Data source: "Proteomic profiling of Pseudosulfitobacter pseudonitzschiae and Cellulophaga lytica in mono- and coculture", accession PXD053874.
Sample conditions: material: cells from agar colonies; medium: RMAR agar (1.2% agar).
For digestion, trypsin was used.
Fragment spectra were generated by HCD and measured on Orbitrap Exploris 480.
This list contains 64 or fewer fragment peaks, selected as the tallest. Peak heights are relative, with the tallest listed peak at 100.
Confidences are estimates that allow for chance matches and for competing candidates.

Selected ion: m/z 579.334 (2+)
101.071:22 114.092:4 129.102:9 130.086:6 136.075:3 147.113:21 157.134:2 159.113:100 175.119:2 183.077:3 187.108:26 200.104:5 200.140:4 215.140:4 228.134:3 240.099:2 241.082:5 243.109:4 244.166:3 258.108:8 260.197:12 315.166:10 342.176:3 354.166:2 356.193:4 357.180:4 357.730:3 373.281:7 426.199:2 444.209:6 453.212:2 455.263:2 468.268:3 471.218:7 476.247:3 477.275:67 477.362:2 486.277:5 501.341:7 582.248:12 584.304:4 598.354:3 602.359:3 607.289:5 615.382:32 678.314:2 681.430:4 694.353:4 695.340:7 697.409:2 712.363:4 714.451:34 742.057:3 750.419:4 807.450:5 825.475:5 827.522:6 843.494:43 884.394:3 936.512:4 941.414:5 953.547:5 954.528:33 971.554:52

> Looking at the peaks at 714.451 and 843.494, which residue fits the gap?
The observed gap, 129.043, agrees with the residue mass of glutamate (E), 129.043.

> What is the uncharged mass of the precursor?
Using (m/z − 1.00728) × 2, the mass is 1156.653 Da.

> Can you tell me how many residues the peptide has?
10 residues.

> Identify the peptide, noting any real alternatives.
* SVQEVNQLLK | 99%

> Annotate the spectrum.
Q immonium at 101.071, y1-18 at 129.102, y1-17 at 130.086, y1 at 147.113, a2 at 159.113, b2 at 187.108, VQ-28 internal at 200.140, VQ internal at 228.134, QE-18 internal at 240.099, NQ internal at 243.109, QE internal at 258.108, y2 at 260.197, b3 at 315.166, VNQ internal at 342.176, NQL internal at 356.193, VQE internal at 357.180, y6^2 at 357.730, y3 at 373.281, b4-18 at 426.199, b4 at 444.209, VNQL internal at 455.263, QEVN internal at 471.218, y8-18^2 at 477.275, y8^2 at 486.277, y4 at 501.341, y5-17 at 598.354, y5 at 615.382, y6 at 714.451, y7 at 843.494, y8-18 at 953.547, y8-17 at 954.528, y8 at 971.554

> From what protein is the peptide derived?
Signal recognition particle protein (ffh, F0RF31, Cellulophaga lytica), residues 405 to 414.